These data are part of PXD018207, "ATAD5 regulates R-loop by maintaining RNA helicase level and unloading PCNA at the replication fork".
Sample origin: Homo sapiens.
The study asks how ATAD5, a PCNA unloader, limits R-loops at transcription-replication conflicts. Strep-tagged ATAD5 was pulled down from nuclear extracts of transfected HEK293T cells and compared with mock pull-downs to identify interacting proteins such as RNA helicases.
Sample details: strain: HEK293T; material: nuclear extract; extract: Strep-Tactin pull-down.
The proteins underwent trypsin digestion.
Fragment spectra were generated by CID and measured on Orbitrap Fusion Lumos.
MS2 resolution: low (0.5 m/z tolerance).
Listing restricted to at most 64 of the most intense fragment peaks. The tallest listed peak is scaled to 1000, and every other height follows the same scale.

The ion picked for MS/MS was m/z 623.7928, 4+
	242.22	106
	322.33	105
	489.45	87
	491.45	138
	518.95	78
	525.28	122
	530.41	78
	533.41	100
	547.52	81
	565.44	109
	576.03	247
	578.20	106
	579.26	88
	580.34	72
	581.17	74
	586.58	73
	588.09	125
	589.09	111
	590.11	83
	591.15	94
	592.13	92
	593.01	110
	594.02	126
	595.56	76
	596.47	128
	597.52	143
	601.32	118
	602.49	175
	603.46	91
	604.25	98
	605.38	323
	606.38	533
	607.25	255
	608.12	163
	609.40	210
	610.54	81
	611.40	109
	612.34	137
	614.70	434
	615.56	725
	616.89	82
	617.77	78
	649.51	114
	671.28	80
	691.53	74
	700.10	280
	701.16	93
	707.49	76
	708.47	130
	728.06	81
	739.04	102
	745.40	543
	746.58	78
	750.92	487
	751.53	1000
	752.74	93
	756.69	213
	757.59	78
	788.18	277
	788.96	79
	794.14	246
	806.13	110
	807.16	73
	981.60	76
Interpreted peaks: {"y19(3+)": 750.92, "y11(2+)": 700.10, "y12(2+)": 756.69, "b9(2+)": 491.45, "y8(2+)": 525.28, "y10(2+)": 649.51, "y13(2+)": 806.13, "b2": 242.22, "y2": 322.33, "b9": 981.60}
Leading candidate: IQEASHSQ(deam)VLTM(ox)TPDYQSHFR, 0.45; or IQ(deam)EASHSQVLTM(ox)TPDYQSHFR, 0.25; or IQEASHSQVLTM(ox)TPDYQ(deam)SHFR, 0.20
These differ only in where the modification sits.
Source protein: Keratin, type I cuticular Ha2 (KRT32, Q14532)
Precursor neutral mass: 2491.142 Da